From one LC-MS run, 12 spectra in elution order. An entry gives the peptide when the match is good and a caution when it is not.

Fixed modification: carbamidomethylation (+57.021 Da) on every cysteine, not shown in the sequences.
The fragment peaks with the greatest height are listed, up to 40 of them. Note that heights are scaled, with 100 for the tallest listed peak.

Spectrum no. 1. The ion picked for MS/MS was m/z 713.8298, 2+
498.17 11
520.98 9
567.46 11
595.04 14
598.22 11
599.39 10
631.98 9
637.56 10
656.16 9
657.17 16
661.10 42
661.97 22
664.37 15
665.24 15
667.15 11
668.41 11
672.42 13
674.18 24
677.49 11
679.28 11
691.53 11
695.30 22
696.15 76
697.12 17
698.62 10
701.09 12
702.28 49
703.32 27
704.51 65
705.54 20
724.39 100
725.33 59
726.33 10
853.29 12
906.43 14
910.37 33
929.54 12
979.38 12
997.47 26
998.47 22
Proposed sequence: IDAESGEPSYTTR picked at isotope +1
Probability: 99%
Fragment assignments:
498.17	b5-H2O
702.28	b7
703.32	b7 isotope
704.51	precursor-H2O^2+
724.39	y6
725.33	y6 isotope
853.29	y7
910.37	y8
997.47	y9

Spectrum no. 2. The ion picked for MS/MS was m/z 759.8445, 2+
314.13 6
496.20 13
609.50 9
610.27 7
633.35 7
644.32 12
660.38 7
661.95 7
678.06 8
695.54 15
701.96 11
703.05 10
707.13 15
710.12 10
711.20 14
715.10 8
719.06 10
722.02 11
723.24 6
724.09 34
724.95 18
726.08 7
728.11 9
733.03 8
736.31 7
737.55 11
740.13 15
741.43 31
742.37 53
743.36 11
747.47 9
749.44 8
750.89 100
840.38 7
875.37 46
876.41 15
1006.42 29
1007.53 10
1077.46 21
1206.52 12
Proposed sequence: QAIEAMN[Deamidated]GQDLDGR
Probability: 90%
Fragment assignments:
496.20	b5-NH3
644.32	b6
660.38	y12^2+
742.37	b7-NH3 or y7-H2O
750.89	precursor-H2O^2+
875.37	y8
876.41	y8 isotope
1006.42	y9
1007.53	y9 isotope
1077.46	y10
1206.52	y11

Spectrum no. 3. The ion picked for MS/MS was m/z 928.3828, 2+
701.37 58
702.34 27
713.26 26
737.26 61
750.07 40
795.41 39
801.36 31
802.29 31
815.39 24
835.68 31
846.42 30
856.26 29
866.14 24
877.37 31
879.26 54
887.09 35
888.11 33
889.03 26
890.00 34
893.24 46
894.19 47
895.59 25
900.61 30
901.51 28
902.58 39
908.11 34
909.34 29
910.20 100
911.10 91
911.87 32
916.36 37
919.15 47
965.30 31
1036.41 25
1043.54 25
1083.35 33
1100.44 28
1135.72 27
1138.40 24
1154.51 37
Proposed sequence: ECCQQLADISEWCR picked at isotope +1
Probability: 45%
Other contenders: anything else, 55%
Fragment assignments:
737.26	y5
919.15	precursor-H2O^2+
965.30	y7
1036.41	y8
1100.44	b9-H2O

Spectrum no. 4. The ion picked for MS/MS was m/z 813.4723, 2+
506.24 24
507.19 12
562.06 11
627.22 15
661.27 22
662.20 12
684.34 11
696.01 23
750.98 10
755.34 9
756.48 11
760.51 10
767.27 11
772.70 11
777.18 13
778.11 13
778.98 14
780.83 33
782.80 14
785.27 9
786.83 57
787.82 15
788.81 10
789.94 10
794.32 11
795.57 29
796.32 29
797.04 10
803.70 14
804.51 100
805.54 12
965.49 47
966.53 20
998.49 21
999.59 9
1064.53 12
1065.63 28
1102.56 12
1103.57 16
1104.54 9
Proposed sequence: no confident match

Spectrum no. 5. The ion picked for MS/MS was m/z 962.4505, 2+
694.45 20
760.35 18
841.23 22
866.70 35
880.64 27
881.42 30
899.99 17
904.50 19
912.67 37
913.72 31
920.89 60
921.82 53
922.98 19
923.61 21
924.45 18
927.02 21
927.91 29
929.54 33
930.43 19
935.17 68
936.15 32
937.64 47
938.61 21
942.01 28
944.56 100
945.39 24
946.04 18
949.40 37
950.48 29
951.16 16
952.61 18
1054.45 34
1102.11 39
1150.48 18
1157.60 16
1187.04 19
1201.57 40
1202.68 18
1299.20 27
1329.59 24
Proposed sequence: AFDNFQFVNFSEIMSK
Probability: 50%
Other contenders: AFDNFQFVNFTDIMSK, 30%; anything else, 20%
Fragment assignments (best match):
694.45	y6
841.23	y7
927.02	y15^2+
1054.45	y9
1201.57	y10
1202.68	y10 isotope
1329.59	y11

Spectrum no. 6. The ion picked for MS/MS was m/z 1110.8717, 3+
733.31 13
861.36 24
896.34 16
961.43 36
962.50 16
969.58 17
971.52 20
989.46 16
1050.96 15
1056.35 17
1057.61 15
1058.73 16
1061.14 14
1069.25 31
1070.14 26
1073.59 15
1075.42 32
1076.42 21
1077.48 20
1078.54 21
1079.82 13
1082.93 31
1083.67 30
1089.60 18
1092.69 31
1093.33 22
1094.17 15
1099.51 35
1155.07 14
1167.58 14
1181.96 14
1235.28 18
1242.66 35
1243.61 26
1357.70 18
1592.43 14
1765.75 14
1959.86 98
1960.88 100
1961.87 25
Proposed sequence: KELAELDAVLAELGISENTSDAAQDGNNNAEK picked at isotope +1
Probability: 60%
Other contenders: anything else, 40%
Fragment assignments:
861.36	y8
969.58	b9
971.52	y9-H2O
989.46	y9
1082.93	b10
1235.28	b24^2+
1592.43	b31^2+ or y31-H2O^2+

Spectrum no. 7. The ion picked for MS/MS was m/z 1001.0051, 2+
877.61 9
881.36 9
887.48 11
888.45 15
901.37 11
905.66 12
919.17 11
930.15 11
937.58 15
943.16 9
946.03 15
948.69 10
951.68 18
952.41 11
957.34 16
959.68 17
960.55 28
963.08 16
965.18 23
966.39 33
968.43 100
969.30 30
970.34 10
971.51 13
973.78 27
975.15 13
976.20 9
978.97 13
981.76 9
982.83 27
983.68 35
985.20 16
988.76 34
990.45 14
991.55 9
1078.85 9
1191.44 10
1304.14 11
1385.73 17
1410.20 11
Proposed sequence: GFAYVEFVEAEAIQEAVK picked at isotope +1
Probability: 50%
Other contenders: anything else, 50%
Fragment assignments:
887.48	y8

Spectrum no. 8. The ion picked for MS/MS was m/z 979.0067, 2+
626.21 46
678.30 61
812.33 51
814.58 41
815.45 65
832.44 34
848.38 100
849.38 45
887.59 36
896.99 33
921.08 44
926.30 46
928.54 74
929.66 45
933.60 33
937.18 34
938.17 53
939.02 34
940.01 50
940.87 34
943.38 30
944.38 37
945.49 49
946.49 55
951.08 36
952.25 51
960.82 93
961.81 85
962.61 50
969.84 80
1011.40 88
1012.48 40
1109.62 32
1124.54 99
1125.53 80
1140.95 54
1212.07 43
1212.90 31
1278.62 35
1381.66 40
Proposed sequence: AIYNLGTVLYGLAEDTSR picked at isotope +1
Probability: 90%
Fragment assignments:
678.30	y6
815.45	b8-NH3
832.44	b8
848.38	y8
849.38	y8 isotope
945.49	b9
969.84	precursor-H2O^2+
1011.40	y9
1012.48	y9 isotope
1124.54	y10
1125.53	y10 isotope
1278.62	b12
1381.66	y13

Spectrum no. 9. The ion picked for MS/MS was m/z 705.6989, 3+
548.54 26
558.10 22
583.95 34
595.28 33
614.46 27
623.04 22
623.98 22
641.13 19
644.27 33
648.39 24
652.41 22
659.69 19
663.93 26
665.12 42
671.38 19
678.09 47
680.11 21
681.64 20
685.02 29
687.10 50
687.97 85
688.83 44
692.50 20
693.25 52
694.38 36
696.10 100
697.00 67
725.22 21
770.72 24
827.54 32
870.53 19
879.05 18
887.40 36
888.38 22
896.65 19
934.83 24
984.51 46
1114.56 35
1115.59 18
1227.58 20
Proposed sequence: VGEVGALAAGAFALYEGYEVK picked at isotope +1
Probability: 90%
Fragment assignments:
558.10	b13^2+
595.28	y5
614.46	b14^2+
687.10	b15-H2O^2+
696.10	b15^2+
870.53	b18^2+
887.40	y7
888.38	y7 isotope
896.65	b11
934.83	b19^2+
984.51	b20^2+
1114.56	b13
1115.59	b13 isotope
1227.58	b14

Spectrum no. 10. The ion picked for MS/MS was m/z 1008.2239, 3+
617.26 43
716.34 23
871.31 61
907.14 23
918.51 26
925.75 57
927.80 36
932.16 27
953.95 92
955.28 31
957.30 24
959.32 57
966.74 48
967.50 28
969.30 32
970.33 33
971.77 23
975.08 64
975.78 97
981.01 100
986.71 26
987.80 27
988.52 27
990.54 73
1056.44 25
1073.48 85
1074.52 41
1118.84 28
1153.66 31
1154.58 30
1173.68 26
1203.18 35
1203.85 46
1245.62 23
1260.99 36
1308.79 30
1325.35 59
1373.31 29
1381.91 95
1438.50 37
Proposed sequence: LINLNKPDLVLFVGEALVGNDAVDQLNK picked at isotope +1
Probability: 50%
Other contenders: LINLNKPDLVLFVGEALVGN[Deamidated]DAVDQLNK, 10%; anything else, 40%
Fragment assignments (best match):
617.26	y5
716.34	y6
925.75	b17^2+
970.33	y27^3+
975.08	b18^2+
1056.44	y10-NH3
1073.48	y10
1074.52	y10 isotope
1153.66	b22^2+
1203.18	b23^2+
1260.99	b24^2+
1438.50	b27^2+

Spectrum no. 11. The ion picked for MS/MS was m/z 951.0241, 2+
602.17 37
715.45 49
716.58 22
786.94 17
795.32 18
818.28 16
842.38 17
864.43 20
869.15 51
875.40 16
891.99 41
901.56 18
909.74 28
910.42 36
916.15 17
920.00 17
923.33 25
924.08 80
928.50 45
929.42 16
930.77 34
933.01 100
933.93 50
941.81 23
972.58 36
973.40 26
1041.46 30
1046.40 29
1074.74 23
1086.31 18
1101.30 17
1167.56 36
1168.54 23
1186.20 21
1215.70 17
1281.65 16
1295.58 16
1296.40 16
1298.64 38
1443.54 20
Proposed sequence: DGLISAEELGTVLGSLGLR picked at isotope +1
Probability: 90%
Fragment assignments:
602.17	y6
715.45	y7
716.58	y7 isotope
864.43	y17^2+
910.42	b9-H2O
928.50	b9
929.42	b9 isotope
941.81	precursor-H2O^2+
972.58	y10
973.40	y10 isotope
1167.56	b12-H2O
1168.54	b12-H2O isotope
1298.64	b13

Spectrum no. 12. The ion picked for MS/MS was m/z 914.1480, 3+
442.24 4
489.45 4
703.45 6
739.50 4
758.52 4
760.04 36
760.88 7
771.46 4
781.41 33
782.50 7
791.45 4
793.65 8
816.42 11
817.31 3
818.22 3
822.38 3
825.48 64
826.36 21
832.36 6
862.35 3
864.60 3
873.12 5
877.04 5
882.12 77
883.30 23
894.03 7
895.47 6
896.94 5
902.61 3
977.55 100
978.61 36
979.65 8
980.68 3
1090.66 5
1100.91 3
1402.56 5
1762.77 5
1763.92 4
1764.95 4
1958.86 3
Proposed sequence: MVMPGDNVTAIFELMLPVPLEPGLR picked at isotope +1
Probability: 60%
Other contenders: anything else, 40%
Fragment assignments:
442.24	y4
489.45	y9^2+
703.45	b13^2+
760.04	b14^2+
781.41	y7
782.50	y7 isotope
816.42	b15-H2O^2+ or a8
825.48	b15^2+
873.12	b16-H2O^2+
882.12	b16^2+
977.55	y9
978.61	y9 isotope
1090.66	y10
1762.77	b16
1763.92	b16 isotope
1958.86	b18

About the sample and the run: The digestion used trypsin. For these spectra the fragmentation method was CID. Fragment masses are of low resolution, good to about 0.5 m/z.